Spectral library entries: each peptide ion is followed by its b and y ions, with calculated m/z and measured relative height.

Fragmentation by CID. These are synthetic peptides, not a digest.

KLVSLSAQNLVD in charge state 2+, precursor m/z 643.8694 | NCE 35
233.113(773) <y2+>
242.186(118) <b2+>
341.255(1255) <b3+>
346.197(131) <y3+>
350.224(8) <b7++>
414.253(40) <b8++>
428.287(493) <b4+>
460.240(412) <y4+>
471.274(1134) <b9++>
527.816(9423) <b10++>
541.371(3686) <b5+>
577.351(9999) <b11++>
588.299(498) <y5+>
628.403(830) <b6+>
659.336(310) <y6+>
699.440(835) <b7+>
746.368(1719) <y7+>
827.499(1153) <b8+>
859.452(301) <y8+>
941.541(1001) <b9+>
946.484(1427) <y9+>
1045.552(214) <y10+>
1054.625(4785) <b10+>
1153.694(64) <b11+>
1158.636(4) <y11+>

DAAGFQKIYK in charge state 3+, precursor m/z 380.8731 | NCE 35
147.113(45) <y1+>
187.071(1039) <b2+>
212.134(226) <y3++>
258.108(178) <b3+>
276.181(58) <y4++>
310.176(98) <y2+>
315.130(37) <b4+>
340.211(68) <y5++>
359.680(90) <b7++>
413.745(207) <y6++>
416.222(36) <b8++>
423.260(114) <y3+>
442.255(2059) <y7++>
462.198(27) <b5+>
477.774(9999) <y8++>
497.753(71) <b9++>
513.293(128) <y9++>
551.355(16) <y4+>
590.257(14) <b6+>
679.414(9) <y5+>
718.352(12) <b7+>
826.482(3) <y6+>
831.436(3) <b8+>
883.504(3) <y7+>
994.499(1) <b9+>

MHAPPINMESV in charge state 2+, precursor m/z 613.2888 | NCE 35
205.118(1066) <y2+>
269.107(668) <b2+>
334.161(646) <y3+>
340.144(1468) <b3+>
381.192(464) <b7++>
437.197(836) <b4+>
446.712(1826) <b8++>
465.201(1184) <y4+>
511.233(4357) <b9++>
534.249(495) <b5+>
554.749(9999) <b10++>
579.244(2536) <y5+>
647.333(2768) <b6+>
692.328(164) <y6+>
761.376(2219) <b7+>
789.381(136) <y7+>
886.434(781) <y8+>
892.417(1909) <b8+>
957.471(313) <y9+>
1021.459(4221) <b9+>
1094.530(35) <y10+>
1108.491(225) <b10+>